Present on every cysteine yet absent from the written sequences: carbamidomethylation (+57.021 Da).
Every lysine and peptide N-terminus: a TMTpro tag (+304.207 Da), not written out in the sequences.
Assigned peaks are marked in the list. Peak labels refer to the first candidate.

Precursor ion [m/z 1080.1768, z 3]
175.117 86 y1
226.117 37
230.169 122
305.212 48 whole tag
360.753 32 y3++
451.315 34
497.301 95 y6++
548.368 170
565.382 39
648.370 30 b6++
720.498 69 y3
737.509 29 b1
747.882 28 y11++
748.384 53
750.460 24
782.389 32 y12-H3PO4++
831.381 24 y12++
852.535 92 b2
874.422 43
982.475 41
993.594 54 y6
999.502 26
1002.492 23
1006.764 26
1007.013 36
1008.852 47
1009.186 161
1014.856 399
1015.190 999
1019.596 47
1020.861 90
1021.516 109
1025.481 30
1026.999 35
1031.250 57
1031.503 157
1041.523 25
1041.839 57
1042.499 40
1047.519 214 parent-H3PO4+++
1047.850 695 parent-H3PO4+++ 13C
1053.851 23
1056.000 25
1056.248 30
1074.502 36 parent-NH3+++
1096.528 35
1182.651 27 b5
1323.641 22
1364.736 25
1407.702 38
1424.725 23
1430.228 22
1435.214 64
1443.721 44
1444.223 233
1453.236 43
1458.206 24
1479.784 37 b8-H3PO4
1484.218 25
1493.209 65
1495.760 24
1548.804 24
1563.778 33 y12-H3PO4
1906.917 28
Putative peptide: KDSNELS(+79.97)DS(+79.97)AGEEDSADLKR
Estimated confidence: 0.90
Runners-up: none in contention
Elemental formula: C109[13C]21H217N29[15N]6O55P2
Backbone bonds with an ion: 9 of 19
Protein: ATPase MORC2 (MORC2, Q9Y6X9)
Residues: 771-790
Order not fixed by the main ion series: S3-E5, S7-D8, A10-D14, S15-D17, L18-K19

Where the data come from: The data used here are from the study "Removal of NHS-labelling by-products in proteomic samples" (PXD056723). The study covers Homo sapiens and Bos taurus. The study develops a post-labelling treatment to reverse over-labelling of serine, threonine and tyrosine residues by NHS-ester isobaric (TMT) reagents, aiming to improve identification and quantitation. A BSA/casein digest was treated with methanol, ammonium hydroxide, hydroxylamine or methylamine, and TMTpro-labelled Expi293 human cell peptides were quenched with Tris, hydroxylamine or methylamine, then pooled and phospho-enriched to test compatibility with phosphopeptides. The sample: strain: Expi293; material: cell line tryptic peptides; treatment: pooled quench conditions; extract: phosphopeptide enriched (Zr IMAC); pooled channels: Tris, hydroxylamine, methylamine quench. The protease used was trypsin. The peptide ions were fragmented by HCD; the mass spectrometer was Orbitrap Ascend.